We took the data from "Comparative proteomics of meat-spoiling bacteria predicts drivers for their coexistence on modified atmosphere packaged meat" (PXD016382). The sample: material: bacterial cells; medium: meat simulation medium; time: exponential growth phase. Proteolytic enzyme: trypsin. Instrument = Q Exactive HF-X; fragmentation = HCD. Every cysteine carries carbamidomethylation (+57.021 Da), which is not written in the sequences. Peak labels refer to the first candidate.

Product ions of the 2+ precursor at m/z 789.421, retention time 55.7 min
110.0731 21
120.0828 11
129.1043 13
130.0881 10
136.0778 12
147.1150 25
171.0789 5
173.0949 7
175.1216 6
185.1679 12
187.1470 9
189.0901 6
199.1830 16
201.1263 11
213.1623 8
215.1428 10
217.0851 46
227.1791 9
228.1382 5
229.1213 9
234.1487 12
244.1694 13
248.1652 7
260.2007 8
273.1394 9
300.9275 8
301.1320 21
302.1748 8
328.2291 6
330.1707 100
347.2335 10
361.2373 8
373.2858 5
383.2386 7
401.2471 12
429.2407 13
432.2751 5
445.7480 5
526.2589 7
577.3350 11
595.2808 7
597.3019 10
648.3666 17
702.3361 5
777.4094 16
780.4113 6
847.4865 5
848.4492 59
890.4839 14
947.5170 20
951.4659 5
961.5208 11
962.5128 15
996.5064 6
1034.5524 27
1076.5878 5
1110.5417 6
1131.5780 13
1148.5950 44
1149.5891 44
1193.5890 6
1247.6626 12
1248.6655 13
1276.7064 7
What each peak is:
147.1150,y1
234.1487,y2
347.2335,y3
648.3666,y6
777.4094,y7
848.4492,y8
947.5170,y9
1034.5524,y10
1148.5950,y11
1247.6626,y12
217.0851,b2
330.1707,b3
429.2407,b4
129.1043,y1-H2O
130.0881,y1-NH3
1131.5780,y11-NH3
526.2589,b5-NH3
189.0901,a2
302.1748,a3
401.2471,a4
780.4113,p-NH3²⁺
173.0949,AT internal
185.1679,LV-CO internal
201.1263,LS internal
213.1623,LV internal
229.1213,DL internal
1149.5891,y11 13C
1248.6655,y12 13C
Assignment: TDLVNSVAEATELSK isolated at M+1
Certainty: 0.90
Also possible: none
Mods: none; Calculated monoisotopic mass: 1575.7992 Da; Neutral mass: 1576.827 Da (M+1 peak)